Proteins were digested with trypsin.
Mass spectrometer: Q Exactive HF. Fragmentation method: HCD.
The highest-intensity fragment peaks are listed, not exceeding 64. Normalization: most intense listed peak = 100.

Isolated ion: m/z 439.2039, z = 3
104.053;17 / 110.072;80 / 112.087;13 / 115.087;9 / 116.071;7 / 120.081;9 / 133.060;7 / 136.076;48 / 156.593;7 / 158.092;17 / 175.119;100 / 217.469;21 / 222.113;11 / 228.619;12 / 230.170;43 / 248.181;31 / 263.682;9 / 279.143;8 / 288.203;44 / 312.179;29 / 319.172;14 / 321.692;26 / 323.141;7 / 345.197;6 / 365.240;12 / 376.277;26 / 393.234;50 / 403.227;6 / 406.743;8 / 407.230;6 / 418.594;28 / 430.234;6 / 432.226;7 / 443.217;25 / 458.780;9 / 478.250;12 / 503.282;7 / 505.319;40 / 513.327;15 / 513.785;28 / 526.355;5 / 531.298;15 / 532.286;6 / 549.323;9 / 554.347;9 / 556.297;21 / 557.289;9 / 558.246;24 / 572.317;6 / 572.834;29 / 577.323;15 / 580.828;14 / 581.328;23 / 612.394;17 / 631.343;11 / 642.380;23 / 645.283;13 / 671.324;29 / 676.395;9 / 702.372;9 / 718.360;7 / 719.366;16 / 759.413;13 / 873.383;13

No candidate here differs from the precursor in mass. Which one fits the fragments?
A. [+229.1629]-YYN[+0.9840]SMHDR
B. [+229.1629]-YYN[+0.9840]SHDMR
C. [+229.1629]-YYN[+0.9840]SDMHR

C; [+229.1629]-YYN[+0.9840]SDMHR. Totals of matched b and y ions: 7 for A, 7 for B and 12 for C.

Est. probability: 99%
What each peak is:
y1+: 175.119
imm. H: 110.072
b1+: 393.234
imm. Y: 136.076
whole tag: 230.170
b3+: 671.324
y2+: 312.179
y3+: 443.217
y4+: 558.246
b2+: 556.297
imm. M: 104.053
y1-NH3+: 158.092
y5+: 645.283
imm. R-NH3: 112.087
b5+: 873.383
a1+: 365.240
y3++: 222.113
y5++: 323.141
y2++: 156.593